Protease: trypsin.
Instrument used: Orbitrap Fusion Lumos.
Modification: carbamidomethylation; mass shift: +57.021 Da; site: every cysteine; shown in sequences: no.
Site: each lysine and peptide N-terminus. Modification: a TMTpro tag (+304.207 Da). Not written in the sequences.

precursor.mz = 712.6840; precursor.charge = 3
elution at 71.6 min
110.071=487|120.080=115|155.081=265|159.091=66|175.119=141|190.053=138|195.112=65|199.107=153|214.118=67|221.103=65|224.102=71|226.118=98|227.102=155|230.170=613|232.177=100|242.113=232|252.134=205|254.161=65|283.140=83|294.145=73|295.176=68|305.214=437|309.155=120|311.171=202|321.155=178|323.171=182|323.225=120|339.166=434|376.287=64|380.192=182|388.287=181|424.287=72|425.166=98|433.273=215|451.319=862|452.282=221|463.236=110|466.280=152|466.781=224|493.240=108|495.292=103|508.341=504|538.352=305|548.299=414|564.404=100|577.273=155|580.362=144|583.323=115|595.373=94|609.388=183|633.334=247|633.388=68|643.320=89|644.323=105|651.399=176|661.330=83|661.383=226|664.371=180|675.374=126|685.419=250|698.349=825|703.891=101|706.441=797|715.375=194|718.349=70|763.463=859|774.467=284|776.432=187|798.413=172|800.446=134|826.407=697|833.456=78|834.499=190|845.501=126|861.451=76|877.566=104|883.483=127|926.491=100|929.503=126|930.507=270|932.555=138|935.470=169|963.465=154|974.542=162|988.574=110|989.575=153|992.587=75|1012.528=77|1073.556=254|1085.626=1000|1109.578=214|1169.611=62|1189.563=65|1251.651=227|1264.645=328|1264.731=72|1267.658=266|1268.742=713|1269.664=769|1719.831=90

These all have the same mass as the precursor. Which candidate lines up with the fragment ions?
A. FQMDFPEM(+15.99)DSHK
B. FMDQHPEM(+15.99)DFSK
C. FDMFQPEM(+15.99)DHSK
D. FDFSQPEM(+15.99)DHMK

B, i.e. FMDQHPEM(+15.99)DFSK. The counts of b and y ions that match are 3 for A, 10 for B, 4 for C and 2 for D.

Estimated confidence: 99%
Peak labels: 110.071 immonium H; 120.080 immonium F; 305.214 whole tag; 424.287 a1; 451.319 y1; 452.282 b1; 538.352 y2; 583.323 b2; 685.419 y3; 698.349 b3; 798.413 a4; 800.446 y4; 826.407 b4; 883.483 y5-CH4SO; 935.470 a5; 963.465 b5; 1012.528 y6-CH4SO; 1109.578 y7-CH4SO; 1189.563 b7